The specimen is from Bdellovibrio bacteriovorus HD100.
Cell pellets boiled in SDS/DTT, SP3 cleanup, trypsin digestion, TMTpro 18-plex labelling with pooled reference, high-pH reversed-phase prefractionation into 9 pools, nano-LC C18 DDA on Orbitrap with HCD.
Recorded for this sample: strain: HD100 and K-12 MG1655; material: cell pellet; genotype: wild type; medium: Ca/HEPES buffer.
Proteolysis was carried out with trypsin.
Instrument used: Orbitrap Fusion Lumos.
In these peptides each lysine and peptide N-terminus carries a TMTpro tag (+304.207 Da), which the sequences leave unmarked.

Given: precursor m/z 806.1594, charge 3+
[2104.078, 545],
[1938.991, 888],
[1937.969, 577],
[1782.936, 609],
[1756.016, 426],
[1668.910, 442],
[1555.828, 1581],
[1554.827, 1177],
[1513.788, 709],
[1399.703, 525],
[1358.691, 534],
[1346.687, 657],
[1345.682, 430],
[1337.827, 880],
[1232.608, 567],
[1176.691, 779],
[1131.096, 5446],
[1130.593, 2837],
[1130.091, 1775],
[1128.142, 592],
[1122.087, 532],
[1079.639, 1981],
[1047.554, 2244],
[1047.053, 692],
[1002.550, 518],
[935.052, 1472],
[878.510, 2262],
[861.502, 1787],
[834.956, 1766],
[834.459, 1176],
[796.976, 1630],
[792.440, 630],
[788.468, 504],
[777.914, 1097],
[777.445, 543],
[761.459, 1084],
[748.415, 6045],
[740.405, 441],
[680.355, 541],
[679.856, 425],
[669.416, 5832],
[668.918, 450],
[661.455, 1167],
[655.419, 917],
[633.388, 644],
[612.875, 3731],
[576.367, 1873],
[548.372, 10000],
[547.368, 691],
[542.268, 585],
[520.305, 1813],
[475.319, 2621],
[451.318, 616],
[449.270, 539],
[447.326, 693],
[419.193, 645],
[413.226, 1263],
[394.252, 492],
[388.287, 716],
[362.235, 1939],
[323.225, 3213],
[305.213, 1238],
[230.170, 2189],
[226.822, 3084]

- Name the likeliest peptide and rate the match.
  1. TGETVKIPSAYIPK (confident)

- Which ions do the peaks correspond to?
  whole tag = 305.213, int. PSAY = 419.193, y1 = 451.318, y2 = 548.372, b6^2+ = 612.875, y3 = 661.455, b7^2+ = 669.416, b9^2+ = 761.459, b10-NH3^2+ = 788.468, b5 = 792.440, b10^2+ = 796.976, b11^2+ = 878.510, b12^2+ = 935.052, y7 = 1079.639, b7 = 1337.827, b11 = 1756.016